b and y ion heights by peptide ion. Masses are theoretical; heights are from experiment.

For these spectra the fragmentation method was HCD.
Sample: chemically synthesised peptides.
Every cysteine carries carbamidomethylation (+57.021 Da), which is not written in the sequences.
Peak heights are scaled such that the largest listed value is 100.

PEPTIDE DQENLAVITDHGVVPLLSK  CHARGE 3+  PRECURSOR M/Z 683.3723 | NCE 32
    147.113 22 <y1>
    234.145 49 <y2>
    244.093 100 <b2>
    347.229 22 <y3>
    373.135 17 <b3>
    460.313 3 <y4>
    475.295 20 <y9++>
    487.178 9 <b4>
    532.809 7 <y10++>
    557.366 80 <y5>
    583.332 27 <y11++>
    600.262 13 <b5>
    639.874 50 <y12++>
    656.434 16 <y6>
    671.299 3 <b6>
    689.409 52 <y13++>
    724.927 84 <y14++>
    755.503 4 <y7>
    770.368 3 <b7>
    781.469 27 <y15++>
    812.524 27 <y8>
    838.491 28 <y16++>
    903.012 26 <y17++>
    949.583 18 <y9>
    1064.610 11 <y10>
    1165.658 27 <y11>
    1278.742 21 <y12>
    1377.810 10 <y13>
    1448.847 5 <y14>

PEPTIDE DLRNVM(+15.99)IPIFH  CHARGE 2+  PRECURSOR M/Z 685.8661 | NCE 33
    156.077 100 <y1>
    229.118 1 <b2>
    299.669 1 <b5++>
    303.145 46 <y2>
    373.187 9 <b6++>
    385.219 2 <b3>
    416.229 2 <y3>
    429.729 4 <b7++>
    478.255 6 <b8++>
    499.262 1 <b4>
    513.282 17 <y4>
    534.797 1 <b9++>
    571.811 1 <y9++>
    598.331 2 <b5>
    608.331 1 <b10++>
    626.366 2 <y5>
    628.353 9 <y10++>
    745.366 8 <b6>
    773.401 1 <y6>
    858.450 16 <b7>
    872.470 1 <y7>
    955.503 1 <b8>
    986.513 1 <y8>
    1068.587 11 <b9>
    1215.655 10 <b10>

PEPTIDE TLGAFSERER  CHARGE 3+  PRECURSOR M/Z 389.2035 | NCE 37
    175.119 54 <y1>
    215.139 11 <b2>
    230.635 23 <y3++>
    272.160 2 <b3>
    295.156 4 <y4++>
    304.162 16 <y2>
    338.672 7 <y5++>
    412.206 17 <y6++>
    447.725 15 <y7++>
    460.263 3 <y3>
    476.236 100 <y8++>
    532.778 11 <y9++>
    589.305 2 <y4>
    676.337 8 <y5>
    823.406 3 <y6>
    862.442 1 <b8>
    951.464 1 <y8>

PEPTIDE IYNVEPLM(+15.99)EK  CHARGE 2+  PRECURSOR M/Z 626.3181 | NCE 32
    147.113 4 <y1>
    276.155 3 <y2>
    277.155 39 <b2>
    317.167 1 <y5++>
    391.198 40 <b3>
    423.191 15 <y3>
    431.223 1 <y7++>
    490.266 4 <b4>
    536.275 5 <y4>
    569.776 1 <y9++>
    619.309 1 <b5>
    633.328 100 <y5>
    716.361 1 <b6>
    762.370 36 <y6>
    861.439 24 <y7>
    975.482 46 <y8>
    976.481 20 <b8>
    1138.545 10 <y9>